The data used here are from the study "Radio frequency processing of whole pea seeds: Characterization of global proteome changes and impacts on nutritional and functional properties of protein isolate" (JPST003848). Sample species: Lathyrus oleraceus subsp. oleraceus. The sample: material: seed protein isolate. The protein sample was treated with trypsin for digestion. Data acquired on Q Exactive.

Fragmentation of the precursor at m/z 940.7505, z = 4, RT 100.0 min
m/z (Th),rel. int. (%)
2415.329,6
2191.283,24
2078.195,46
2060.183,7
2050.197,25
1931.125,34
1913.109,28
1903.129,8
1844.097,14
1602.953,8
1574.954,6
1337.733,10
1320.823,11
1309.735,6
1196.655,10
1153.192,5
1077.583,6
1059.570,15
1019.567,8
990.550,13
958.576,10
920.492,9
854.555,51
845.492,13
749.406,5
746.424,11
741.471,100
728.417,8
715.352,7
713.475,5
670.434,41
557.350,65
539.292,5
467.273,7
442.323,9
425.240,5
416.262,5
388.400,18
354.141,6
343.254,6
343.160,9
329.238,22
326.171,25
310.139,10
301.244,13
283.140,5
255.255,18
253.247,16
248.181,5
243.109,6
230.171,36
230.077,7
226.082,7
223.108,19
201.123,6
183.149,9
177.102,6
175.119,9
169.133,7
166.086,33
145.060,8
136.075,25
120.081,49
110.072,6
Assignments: 120.08 is imm(F) | 136.08 is imm(Y) | 145.06 is int. SG | 166.09 is y1 | 201.12 is int. LS | 223.11 is y2 | 230.17 is tag ion | 243.11 is int. NQ | 283.14 is int. PGQ | 301.24 is a1 | 310.14 is y3 | 329.24 is b1 | 442.32 is b2 | 467.27 is int. PVNR | 557.35 is b3 | 670.43 is b4 | 713.48 is a5 | 741.47 is b5 | 854.56 is b6 | 1320.82 is b10 | 1574.95 is a13 | 1602.95 is b13 | 1844.10 is b15 | 1903.13 is a16 | 1913.11 is b16-H2O | 1931.13 is b16 | 2050.20 is a17 | 2060.18 is b17-H2O | 2078.20 is b17 | 2191.28 is b18
First choice: [TMT6plex]-VLDLAIPVNRPGQLQSFLLSGNQNQQNYLSGF 90%
Error: -5.8 ppm
Matched intensity: 70%
Backbone bonds with an ion: 15 of 31
Neutral mass: 3758.973 Da
Termini: one end was not made by the enzyme